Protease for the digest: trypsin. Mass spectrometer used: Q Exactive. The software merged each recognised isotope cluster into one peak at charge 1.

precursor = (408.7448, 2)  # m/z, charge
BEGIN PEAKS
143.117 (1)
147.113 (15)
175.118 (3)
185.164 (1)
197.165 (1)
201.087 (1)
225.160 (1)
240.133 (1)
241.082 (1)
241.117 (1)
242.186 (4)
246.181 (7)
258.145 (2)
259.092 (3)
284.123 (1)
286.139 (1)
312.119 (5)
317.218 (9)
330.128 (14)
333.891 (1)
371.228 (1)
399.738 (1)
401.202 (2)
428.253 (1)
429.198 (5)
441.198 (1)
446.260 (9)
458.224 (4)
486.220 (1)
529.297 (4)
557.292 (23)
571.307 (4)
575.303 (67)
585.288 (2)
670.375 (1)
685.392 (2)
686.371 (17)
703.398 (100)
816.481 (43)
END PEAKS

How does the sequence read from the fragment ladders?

Neutral mass 815.475 Da (precursor m/z 408.7448, 2+).

y-ion series, C-terminus onward, starting at 19.018 (water plus a proton):
y1 147.113: +128.095 = K
y2 246.181: +99.068 = V
y3 317.218: +71.037 = A
y4 446.260: +129.042 = E
y5 575.303: +129.043 = E
y6 703.398: +128.095 = K
Subtracting the last y ion from MH+: 113.08 = L/I

Series: b; read from: N-terminus; start: a proton (1.007):
b2 242.186: +241.179 = possibly K + L/I (order not shown)
b3 371.228: +129.042 = E
b5 571.307: +200.079 = possibly A + E, or C + P (order not shown)
b6 670.375: +99.068 = V
Delta (MH+ - H2O - last b): 128.10 = K

So the match is IKEEAVK, and its mass works out to 815.475 Da. Note that the steps do not separate L from I.

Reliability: secure, 99%
Peak labels: 147.113 y1 | 201.087 EA internal | 225.160 b2-NH3 | 240.133 KE-H2O internal | 241.082 EE-H2O internal | 242.186 b2 | 246.181 y2 | 258.145 KE internal | 259.092 EE internal | 312.119 EEA-H2O internal | 317.218 y3 | 330.128 EEA internal | 371.228 b3 | 399.738 precursor-H2O²⁺ | 428.253 y4-H2O | 429.198 EEAV internal | 446.260 y4 | 458.224 KEEA internal | 557.292 y5-H2O | 571.307 b5 | 575.303 y5 | 670.375 b6 | 685.392 y6-H2O | 686.371 y6-NH3 | 703.398 y6 | 816.481 precursor